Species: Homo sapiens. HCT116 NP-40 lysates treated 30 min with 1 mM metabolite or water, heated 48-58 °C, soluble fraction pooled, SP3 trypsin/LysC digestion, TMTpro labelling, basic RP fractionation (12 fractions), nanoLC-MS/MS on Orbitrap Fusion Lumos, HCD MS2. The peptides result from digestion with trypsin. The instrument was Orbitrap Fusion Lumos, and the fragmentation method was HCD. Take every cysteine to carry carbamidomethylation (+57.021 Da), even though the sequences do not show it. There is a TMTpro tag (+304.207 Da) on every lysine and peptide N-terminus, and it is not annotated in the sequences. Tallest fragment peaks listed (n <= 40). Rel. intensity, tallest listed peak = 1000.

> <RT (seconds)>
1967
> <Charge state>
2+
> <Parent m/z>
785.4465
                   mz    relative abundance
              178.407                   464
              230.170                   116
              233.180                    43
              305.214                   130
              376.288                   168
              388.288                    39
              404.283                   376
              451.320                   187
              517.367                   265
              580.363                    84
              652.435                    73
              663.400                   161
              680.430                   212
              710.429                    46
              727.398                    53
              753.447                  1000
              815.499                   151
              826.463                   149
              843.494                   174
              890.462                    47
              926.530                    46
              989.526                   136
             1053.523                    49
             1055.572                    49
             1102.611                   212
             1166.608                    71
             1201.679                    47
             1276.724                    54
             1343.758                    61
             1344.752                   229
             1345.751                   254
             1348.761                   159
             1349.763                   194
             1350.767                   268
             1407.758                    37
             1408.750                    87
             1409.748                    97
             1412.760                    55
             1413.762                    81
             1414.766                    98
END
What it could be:
1) VLYYM[Oxidation]EK (confidence 99%)
PTMs: oxidation on M5
Chemical formula: C61[13C]14H118N10[15N]4O19S
Calculated monoisotopic mass: 1568.8769 Da
Explained intensity: 61%
Bonds covered: 6 of 6
Organism: Homo sapiens
Stretches of unproven order: none
Peak annotations: [(451.320, "y1"), (580.363, "y2"), (727.398, "y3"), (890.462, "y4"), (1053.523, "y5"), (1166.608, "y6"), (404.283, "b1"), (517.367, "b2"), (680.430, "b3"), (843.494, "b4"), (663.400, "y3-CH4SO"), (826.463, "y4-CH4SO"), (989.526, "y5-CH4SO"), (1102.611, "y6-CH4SO"), (926.530, "b5-CH4SO"), (1055.572, "b6-CH4SO"), (376.288, "a1"), (652.435, "a3"), (815.499, "a4"), (753.447, "prec-CH4SO²⁺"), (305.214, "intact tag")]